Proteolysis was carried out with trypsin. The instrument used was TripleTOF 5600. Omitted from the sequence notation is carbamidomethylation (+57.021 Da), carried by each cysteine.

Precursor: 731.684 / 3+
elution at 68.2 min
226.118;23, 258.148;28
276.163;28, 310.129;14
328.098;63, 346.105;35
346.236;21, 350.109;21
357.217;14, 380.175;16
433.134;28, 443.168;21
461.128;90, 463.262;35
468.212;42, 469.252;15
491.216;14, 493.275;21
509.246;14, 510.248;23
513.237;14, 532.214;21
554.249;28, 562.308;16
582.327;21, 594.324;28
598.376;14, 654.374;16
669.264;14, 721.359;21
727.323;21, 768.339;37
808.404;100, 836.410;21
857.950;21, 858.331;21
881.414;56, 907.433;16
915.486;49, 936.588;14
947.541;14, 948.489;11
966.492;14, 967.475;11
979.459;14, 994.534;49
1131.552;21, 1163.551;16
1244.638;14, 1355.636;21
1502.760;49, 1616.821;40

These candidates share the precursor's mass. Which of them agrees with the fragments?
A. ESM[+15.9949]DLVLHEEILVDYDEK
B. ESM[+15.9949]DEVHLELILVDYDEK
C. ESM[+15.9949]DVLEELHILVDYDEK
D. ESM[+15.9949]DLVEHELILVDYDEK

Candidate C.

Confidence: 0.99
Explained peaks: y4 = 554.25, y5 = 669.26, y6 = 768.34, y7 = 881.41, y9 = 1131.55, y10 = 1244.64, y13^2 = 808.40, y14^2 = 857.95, b3-H2O = 346.11, b4-H2O = 461.13